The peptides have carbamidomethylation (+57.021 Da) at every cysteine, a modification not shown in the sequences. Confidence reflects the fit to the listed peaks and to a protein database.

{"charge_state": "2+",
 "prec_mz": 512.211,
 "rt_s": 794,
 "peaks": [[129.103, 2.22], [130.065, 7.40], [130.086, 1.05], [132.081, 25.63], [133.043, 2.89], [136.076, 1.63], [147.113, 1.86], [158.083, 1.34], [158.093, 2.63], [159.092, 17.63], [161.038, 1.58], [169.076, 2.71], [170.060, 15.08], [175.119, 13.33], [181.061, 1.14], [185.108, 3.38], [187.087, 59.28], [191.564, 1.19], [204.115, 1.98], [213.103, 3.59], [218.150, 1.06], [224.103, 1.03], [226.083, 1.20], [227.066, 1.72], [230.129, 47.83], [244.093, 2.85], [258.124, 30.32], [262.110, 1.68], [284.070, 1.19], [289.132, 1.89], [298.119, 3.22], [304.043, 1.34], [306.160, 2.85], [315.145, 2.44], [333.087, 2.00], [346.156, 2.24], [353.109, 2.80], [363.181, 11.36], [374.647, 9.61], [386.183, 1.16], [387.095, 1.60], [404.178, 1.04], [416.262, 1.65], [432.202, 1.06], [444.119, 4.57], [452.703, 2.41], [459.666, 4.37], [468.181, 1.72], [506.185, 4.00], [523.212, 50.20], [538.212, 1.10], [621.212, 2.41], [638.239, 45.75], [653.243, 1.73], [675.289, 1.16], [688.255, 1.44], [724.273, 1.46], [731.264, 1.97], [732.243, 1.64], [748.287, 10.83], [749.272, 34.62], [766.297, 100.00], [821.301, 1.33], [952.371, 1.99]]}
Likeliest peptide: AWQDCGMR (almost certain)
Modifications: only the fixed ones | Monoisotopic mass: 1022.4062 Da | Matched intensity: 70% | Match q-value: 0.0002 | Precursor neutral mass: 1022.407 Da | Order taken from the database: none
Assignments: 133.04 [immonium C(cam)]; 158.09 [y1-17]; 159.09 [immonium W]; 175.12 [y1]; 230.13 [a2]; 244.09 [int(QD)]; 258.12 [b2]; 262.11 [y4^2]; 289.13 [y2-17]; 306.16 [y2]; 315.15 [int(WQ)]; 333.09 [int(DCG)]; 346.16 [y3-17]; 363.18 [y3]; 374.65 [y6-18^2]; 386.18 [b3]; 468.18 [y7-17^2]; 506.19 [y4-17]; 523.21 [y4]; 621.21 [y5-17]; 638.24 [y5]; 748.29 [y6-18]; 749.27 [y6-17]; 766.30 [y6]; 952.37 [y7]

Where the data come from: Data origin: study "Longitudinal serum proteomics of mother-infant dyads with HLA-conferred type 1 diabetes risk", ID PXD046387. organism=Homo sapiens. The sample: material: serum; clinical group: HLA-conferred type 1 diabetes risk; time: time of delivery. Digestion: trypsin. Peptides were fragmented with HCD and the spectra were recorded on Q Exactive HF.